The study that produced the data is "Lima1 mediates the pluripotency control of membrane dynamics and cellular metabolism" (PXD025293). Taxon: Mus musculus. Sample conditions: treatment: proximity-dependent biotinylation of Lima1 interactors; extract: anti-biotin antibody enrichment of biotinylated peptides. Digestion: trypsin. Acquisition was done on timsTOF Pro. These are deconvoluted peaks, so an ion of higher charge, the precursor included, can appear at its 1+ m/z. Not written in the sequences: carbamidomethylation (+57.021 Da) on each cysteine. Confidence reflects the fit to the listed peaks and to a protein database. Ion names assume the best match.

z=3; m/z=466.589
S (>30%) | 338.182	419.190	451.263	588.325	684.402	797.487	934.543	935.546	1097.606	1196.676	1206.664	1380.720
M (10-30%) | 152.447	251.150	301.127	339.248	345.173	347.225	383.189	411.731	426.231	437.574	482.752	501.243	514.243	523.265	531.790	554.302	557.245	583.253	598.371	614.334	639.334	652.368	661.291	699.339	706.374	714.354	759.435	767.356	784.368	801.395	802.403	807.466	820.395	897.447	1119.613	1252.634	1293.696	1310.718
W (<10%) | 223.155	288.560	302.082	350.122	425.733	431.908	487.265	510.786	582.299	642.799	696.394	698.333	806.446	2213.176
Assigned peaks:
338.18: int(HLS)
347.23: y3
437.57: y11+++
451.26: int(HLSI)
501.24: int(YHLS)
514.24: int(NVYH)
684.40: y6
714.35: b6
784.37: b7-NH3
797.49: y7
897.45: b8-NH3
934.54: y8
1097.61: y9
1196.68: y10
1293.70: y11-NH3
1310.72: y11
Suggested sequence: SNVYHLSIHISK
Probability correct: 0.99
Chemical formula: C63H100N18O18 | Calculated mass: 1396.7463 Da | Matched intensity: 42% | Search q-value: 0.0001 | Taxon: Mus musculus | Residues the ladder does not order: S7-H9, I10-K12